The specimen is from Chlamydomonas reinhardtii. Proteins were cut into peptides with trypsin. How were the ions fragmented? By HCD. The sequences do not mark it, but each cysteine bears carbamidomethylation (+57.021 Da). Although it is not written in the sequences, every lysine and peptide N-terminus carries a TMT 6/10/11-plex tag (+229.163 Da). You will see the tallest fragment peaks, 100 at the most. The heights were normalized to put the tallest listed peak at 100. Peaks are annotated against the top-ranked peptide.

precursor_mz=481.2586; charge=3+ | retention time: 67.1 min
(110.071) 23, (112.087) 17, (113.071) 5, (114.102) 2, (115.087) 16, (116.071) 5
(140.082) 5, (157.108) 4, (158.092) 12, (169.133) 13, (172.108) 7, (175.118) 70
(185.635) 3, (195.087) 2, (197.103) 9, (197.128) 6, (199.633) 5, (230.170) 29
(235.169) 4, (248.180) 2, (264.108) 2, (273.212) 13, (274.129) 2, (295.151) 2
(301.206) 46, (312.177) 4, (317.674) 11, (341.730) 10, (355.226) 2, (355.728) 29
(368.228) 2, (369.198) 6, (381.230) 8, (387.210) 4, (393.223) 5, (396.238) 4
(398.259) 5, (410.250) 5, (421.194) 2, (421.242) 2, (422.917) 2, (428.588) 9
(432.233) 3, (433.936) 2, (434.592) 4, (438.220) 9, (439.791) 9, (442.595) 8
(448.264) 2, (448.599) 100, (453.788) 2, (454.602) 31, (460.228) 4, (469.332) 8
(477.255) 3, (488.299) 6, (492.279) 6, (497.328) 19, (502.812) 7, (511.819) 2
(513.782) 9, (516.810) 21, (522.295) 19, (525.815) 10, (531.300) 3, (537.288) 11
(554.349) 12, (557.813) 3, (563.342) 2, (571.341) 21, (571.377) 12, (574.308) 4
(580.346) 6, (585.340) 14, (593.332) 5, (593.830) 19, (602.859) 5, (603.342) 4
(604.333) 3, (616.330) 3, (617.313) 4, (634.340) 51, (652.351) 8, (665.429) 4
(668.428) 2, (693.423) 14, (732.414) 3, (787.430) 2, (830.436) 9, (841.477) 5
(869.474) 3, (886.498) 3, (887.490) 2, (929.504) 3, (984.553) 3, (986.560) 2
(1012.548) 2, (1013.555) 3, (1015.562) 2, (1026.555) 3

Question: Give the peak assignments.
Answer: y(1) +R at 175.118 | y(2) +H at 312.177 | y(3) +G at 369.198 | b(1) +A at 301.206 | b(2) +P at 398.259 | b(3) +V at 497.328 | b(4) +G at 554.349 | b(5)(2+) +R at 355.728 | b(7)(2+) +PV at 453.788 | b(8)(2+) +S(ph) at 537.288 | y(1)-18 at 157.108 | y(1)-17 at 158.092 | y(2)-17 at 295.151 | y(4)-98 at 438.220 | y(6)-98(2+) at 317.674 | y(10)-98(2+) at 522.295 | b(5)-17 at 693.423 | b(8)-98(2+) at 488.299 | b(9)-98(2+) at 516.810 | b(10)-98(2+) at 585.340 | a(1) at 273.212 | a(3) at 469.332 | p-98(3+) at 448.599 | int. PV-28 at 169.133 | int. GH at 195.087 | int. PV at 197.128 | int. PVGR at 410.250 | imm H at 110.071 | imm R-17 at 112.087 | cleaved tag at 230.170

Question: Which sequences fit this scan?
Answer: APVGRPVS(ph)GHR, 99%

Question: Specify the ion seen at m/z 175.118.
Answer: The m/z 175.118 peak is y(1), meaning the last residue (R), charge 1+.

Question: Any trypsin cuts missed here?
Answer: Count: 0.